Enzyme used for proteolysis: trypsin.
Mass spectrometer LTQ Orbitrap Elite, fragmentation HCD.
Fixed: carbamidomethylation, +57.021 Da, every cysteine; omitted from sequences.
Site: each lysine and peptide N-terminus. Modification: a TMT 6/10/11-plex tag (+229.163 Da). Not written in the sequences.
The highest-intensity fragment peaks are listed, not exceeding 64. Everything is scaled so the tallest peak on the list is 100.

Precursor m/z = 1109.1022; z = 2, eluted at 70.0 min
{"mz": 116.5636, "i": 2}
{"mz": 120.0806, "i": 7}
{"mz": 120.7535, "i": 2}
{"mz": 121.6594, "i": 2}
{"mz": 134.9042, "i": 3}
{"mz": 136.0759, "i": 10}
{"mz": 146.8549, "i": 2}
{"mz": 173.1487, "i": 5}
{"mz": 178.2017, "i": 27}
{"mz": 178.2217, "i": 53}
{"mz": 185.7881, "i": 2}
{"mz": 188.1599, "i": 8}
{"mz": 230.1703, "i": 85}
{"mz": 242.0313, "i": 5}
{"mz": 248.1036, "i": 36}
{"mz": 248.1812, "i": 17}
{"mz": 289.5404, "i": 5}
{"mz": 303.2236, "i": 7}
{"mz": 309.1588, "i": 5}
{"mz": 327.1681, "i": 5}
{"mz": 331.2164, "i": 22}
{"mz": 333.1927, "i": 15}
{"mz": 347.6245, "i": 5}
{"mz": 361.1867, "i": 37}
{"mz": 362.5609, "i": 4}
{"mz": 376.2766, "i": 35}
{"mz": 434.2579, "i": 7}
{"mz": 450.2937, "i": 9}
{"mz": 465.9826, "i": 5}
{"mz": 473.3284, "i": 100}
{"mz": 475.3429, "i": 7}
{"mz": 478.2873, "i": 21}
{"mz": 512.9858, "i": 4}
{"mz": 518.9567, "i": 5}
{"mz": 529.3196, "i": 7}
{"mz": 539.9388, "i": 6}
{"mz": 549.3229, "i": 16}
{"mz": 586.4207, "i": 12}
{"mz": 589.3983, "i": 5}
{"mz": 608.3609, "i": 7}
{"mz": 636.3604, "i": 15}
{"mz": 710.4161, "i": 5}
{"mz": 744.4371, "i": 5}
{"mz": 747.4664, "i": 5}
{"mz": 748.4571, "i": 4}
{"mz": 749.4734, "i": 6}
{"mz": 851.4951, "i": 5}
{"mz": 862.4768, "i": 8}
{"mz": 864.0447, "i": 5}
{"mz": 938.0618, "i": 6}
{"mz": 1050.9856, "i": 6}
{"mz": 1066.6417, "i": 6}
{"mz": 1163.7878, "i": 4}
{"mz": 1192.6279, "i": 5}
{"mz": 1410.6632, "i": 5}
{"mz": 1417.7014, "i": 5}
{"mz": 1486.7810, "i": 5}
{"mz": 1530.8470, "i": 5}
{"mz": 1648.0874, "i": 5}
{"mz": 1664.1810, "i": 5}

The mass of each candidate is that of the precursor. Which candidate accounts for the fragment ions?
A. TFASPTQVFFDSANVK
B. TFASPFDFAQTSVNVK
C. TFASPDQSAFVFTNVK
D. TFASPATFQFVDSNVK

Answer: A (TFASPTQVFFDSANVK). Matches among the b and y ions: 9 for A, 7 for B, 7 for C and 7 for D.

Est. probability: 99%
Annotation: 376.2766 y1 | 475.3429 y2 | 589.3983 y3 | 747.4664 y5 | 862.4768 y6 | 331.2164 b1 | 478.2873 b2 | 549.3229 b3 | 636.3604 b4 | 303.2236 a1 | 450.2937 a2 | 608.3609 a4 | 309.1588 internal PTQ-H2O | 327.1681 internal PTQ | 120.0806 imm. F | 230.1703 cleaved tag